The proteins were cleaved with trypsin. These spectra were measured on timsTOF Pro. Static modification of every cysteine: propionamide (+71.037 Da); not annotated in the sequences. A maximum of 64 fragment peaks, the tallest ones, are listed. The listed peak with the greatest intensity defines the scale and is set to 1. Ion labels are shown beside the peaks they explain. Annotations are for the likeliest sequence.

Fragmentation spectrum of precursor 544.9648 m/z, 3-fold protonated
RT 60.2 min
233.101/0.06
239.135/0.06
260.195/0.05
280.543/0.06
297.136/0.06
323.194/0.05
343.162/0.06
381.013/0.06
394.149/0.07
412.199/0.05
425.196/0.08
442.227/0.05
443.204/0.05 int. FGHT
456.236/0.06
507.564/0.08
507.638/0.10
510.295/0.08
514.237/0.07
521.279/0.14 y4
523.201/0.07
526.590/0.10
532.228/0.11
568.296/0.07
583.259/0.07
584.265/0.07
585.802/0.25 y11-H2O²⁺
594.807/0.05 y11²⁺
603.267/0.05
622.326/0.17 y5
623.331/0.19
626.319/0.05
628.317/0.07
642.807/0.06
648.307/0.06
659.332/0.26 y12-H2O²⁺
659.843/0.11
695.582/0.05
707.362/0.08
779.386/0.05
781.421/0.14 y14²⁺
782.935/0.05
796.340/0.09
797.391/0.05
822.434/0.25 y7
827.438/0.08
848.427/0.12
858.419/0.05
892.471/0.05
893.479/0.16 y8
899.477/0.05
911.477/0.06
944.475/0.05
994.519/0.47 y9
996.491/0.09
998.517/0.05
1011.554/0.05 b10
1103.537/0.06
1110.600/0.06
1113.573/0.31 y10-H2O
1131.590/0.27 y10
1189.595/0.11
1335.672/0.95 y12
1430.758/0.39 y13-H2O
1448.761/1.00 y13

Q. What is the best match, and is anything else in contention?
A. ALLFGHTASITCLSK [near certain]

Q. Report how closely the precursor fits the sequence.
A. +1.3 ppm, based on a calculated m/z of 544.9641.

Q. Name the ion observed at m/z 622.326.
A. m/z 622.326 is labelled y5, which refers to the last 5 residues (TCLSK), charge 1+.